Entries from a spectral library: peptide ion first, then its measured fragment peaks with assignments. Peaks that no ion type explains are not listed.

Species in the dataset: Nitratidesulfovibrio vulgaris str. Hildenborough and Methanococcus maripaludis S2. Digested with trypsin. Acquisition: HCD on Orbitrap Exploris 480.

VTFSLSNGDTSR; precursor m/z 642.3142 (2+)
<peaks>
120.081 / 66 [immonium F];
173.129 / 34 [a2];
175.120 / 94 [y1];
183.114 / 15 [b2-H2O];
201.124 / 35 [b2];
330.182 / 17 [b3-H2O];
363.202 / 15 [y3];
417.212 / 10 [b4-H2O];
535.248 / 13 [y5];
633.318 / 11 [precursor-H2O++];
649.291 / 25 [y6];
736.325 / 100 [y7];
849.409 / 47 [y8];
936.444 / 73 [y9];
1083.512 / 55 [y10];
1184.555 / 10 [y11]
</peaks>
Confidence: 90%

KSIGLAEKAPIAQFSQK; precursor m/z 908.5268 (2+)
<peaks>
129.103 / 26 [y1-H2O];
147.114 / 8 [y1];
258.148 / 18 [y2-NH3];
275.175 / 15 [y2];
329.224 / 8 [b3];
362.206 / 36 [y3];
471.335 / 11 [a5];
481.315 / 7 [b5-H2O];
499.325 / 29 [b5];
509.274 / 34 [y4];
570.365 / 29 [b6];
637.332 / 20 [y5];
654.398 / 7 [b13++];
699.410 / 36 [b7];
708.370 / 30 [y6];
744.426 / 18 [y14++];
771.443 / 14 [b15++];
800.960 / 37 [y15++];
826.468 / 12 [b16-H2O++];
827.503 / 43 [b8];
835.473 / 29 [b16++];
844.468 / 68 [y16++];
880.534 / 26 [b9-H2O];
881.525 / 7 [b9-NH3];
898.540 / 59 [b9];
899.517 / 99 [precursor-H2O++];
901.497 / 8 [y8-NH3];
918.510 / 100 [y8];
989.547 / 68 [y9];
1108.681 / 18 [b11];
1117.642 / 42 [y10];
1179.708 / 21 [b12];
1246.682 / 36 [y11];
1307.779 / 23 [b13];
1317.727 / 51 [y12];
1430.807 / 10 [y13];
1454.846 / 18 [b14];
1487.823 / 22 [y14]
</peaks>
Confidence: 99%

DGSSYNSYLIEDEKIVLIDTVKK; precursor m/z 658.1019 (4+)
<peaks>
129.103 / 72 [y1-H2O];
130.087 / 13 [y1-NH3];
136.076 / 100 [immonium Y];
145.062 / 21 [a2];
147.113 / 31 [y1];
173.057 / 37 [b2];
223.109 / 35 [int(SY-CO)];
232.093 / 11 [a3];
242.078 / 13 [b3-H2O];
251.104 / 11 [int(SY)];
260.088 / 17 [b3];
275.209 / 19 [y2];
278.116 / 10 [int(YN)];
329.109 / 13 [b4-H2O];
330.167 / 15 [int(IDT)];
365.147 / 14 [int(SYN)];
475.326 / 17 [y4];
590.355 / 34 [y5];
693.252 / 10 [b7-H2O];
700.924 / 16 [y12++];
703.444 / 27 [y6];
756.446 / 14 [y13-H2O++];
756.936 / 13 [y13-NH3++];
765.449 / 45 [y13++];
816.526 / 31 [y7];
821.989 / 62 [y14++];
878.534 / 53 [y15++];
915.597 / 30 [y8];
960.065 / 20 [y16++];
1003.577 / 24 [y17++];
1028.683 / 14 [y9];
1060.614 / 19 [y18++]
</peaks>
Confidence: 99%